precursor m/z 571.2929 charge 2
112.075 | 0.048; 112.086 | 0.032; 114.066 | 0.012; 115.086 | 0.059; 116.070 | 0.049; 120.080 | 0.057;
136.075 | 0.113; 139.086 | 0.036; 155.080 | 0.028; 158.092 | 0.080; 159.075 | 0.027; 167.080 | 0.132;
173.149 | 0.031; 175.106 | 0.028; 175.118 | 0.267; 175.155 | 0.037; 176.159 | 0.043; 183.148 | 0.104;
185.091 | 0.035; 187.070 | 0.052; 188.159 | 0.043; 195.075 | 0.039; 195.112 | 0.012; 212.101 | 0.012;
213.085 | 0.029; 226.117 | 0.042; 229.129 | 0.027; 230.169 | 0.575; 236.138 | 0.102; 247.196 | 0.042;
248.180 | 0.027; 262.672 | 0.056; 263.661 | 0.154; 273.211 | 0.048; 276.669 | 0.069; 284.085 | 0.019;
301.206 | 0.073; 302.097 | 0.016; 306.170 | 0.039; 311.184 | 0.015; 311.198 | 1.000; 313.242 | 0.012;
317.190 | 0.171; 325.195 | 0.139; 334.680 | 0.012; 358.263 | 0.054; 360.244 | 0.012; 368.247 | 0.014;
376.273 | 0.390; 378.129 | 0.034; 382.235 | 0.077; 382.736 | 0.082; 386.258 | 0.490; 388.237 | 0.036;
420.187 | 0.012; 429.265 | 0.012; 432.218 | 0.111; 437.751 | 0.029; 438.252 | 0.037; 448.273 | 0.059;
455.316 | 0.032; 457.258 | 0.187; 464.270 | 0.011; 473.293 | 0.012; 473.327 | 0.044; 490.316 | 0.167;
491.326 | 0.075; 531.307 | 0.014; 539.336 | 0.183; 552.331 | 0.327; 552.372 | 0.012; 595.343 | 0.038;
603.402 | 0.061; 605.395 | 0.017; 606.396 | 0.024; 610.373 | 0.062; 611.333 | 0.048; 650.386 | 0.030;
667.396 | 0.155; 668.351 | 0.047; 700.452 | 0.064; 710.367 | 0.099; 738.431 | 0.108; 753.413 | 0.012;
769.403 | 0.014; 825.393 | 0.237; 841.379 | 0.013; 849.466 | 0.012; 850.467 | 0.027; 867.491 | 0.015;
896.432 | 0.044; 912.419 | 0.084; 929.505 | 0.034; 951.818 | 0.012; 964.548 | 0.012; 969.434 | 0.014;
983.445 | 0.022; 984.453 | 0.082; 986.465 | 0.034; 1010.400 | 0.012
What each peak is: whole tag at 230.169, y_1 at 175.118, b_5 at 825.393, y_3 at 317.190, y_4 at 432.218, b_4 at 710.367, y_1-NH3 at 158.092, b_1 at 301.206, b_2 at 448.273, Imm-F at 120.080, a_1 at 273.211, b_6 at 896.432, b_3 at 595.343, Imm-R-NH3 at 112.086, y_2-NH3 at 229.129, y_7 at 841.379
Interpretation: [TMT6plex]-AFFDDAAR (confidence 90%)
Modified residues: a TMT 6/10/11-plex tag on the N-terminus
Molecular formula: C49[13C]4H77N12[15N]O15
Monoisotopic mass: 1140.5767 Da
Intensity explained: 24%
Cleavages seen: 7 of 7
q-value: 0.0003
From protein: Uncharacterized protein (CHLRE_02g142126v5, A8JDK1)
Residues: 156-163
Species: Chlamydomonas reinhardtii

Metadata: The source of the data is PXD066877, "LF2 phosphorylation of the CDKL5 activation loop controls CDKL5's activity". The sample comes from Chlamydomonas reinhardtii. Flagella proteins separated by SDS-PAGE, in-gel trypsin digestion, TMT 6-plex labelling, high-pH reversed-phase fractionation (8 fractions) or Fe-NTA phosphopeptide enrichment; nanoLC C18 on Q Exactive Plus or Orbitrap Fusion. Sample conditions: method: TMT 6-plex, Q Exactive Plus. Cleaved with trypsin. Spectra were acquired by HCD fragmentation.